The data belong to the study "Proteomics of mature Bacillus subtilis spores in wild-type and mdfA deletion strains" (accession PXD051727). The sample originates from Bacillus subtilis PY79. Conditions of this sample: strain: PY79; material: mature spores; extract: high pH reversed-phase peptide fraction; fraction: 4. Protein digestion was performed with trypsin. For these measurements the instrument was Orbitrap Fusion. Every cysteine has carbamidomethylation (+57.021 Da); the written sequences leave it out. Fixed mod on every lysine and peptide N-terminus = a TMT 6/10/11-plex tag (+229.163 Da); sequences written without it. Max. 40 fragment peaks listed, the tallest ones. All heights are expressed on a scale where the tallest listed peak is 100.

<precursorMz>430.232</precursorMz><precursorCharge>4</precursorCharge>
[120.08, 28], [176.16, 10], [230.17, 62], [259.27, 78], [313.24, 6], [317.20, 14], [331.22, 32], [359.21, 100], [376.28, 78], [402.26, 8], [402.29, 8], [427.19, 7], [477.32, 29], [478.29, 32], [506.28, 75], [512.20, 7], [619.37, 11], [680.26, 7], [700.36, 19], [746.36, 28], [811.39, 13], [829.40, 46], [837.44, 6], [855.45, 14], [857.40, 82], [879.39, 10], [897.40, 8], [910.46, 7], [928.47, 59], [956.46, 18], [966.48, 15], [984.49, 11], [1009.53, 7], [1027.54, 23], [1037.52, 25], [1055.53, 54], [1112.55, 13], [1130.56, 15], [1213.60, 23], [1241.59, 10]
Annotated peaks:
120.08 imm F
230.17 tag ion
331.22 a1
359.21 b1
376.28 y1
477.32 y2
478.29 a2
506.28 b2
619.37 b3
829.40 a5
857.40 b5
928.47 a6
956.46 b6
1027.54 a7
1037.52 b7-H2O
1055.53 b7
1112.55 b8
1213.60 a9
1241.59 b9
Peptide: EFLAEVVGETK + a calcium ion in place of two protons (+37.947 Da) (site open)
How sure: 90%
Protein: Spore coat protein E (cotE, P14016)
Organism: Bacillus subtilis
Measured neutral mass: 1716.899 Da